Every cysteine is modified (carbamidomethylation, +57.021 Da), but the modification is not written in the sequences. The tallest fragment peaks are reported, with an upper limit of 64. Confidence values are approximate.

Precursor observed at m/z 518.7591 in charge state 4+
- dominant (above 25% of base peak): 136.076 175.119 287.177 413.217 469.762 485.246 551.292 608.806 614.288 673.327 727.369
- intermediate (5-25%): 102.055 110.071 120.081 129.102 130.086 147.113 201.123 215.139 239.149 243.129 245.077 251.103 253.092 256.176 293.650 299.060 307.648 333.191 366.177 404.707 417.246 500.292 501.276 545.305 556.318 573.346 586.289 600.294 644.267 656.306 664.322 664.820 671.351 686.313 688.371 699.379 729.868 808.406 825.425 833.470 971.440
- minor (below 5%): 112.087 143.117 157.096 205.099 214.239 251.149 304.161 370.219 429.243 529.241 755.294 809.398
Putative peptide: VRNDELEDYLHDIRER
P(correct): 99%
Molecular formula: C87H138N28O31; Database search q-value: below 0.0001; Protein match: Myosin motor domain-containing protein (DPMN_026642, A0A9D4RDQ0)
Fragment assignments:
  102.055 imm(E)
  110.071 imm(H)
  112.087 imm(R-NH3)
  120.081 b2-NH3²⁺
  136.076 imm(Y)
  175.119 y1
  239.149 b2-NH3
  243.129 b4²⁺
  245.077 internal DE
  251.149 internal LH
  253.092 internal HD
  256.176 b2
  287.177 y4²⁺
  304.161 y2
  307.648 b5²⁺
  366.177 internal LHD
  370.219 b3
  404.707 y6-NH3²⁺
  413.217 y6²⁺
  469.762 y7²⁺
  485.246 b4
  529.241 internal DYLH
  551.292 y8²⁺
  556.318 y4-NH3
  573.346 y4
  586.289 a5
  600.294 y9-NH3²⁺
  608.806 y9²⁺
  614.288 b5
  664.322 y10-H2O²⁺
  664.820 y10-NH3²⁺
  671.351 y5-NH3
  673.327 y10²⁺
  688.371 y5
  699.379 a6
  727.369 b6
  729.868 y11²⁺
  808.406 y6-NH3
  825.425 y6
  971.440 b8

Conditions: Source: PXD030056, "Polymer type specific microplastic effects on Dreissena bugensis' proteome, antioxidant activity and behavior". The origin of the sample is Dreissena rostriformis bugensis. Sample details: material: digestive gland. The digesting enzyme was trypsin. Instrument of acquisition: Q Exactive HF-X.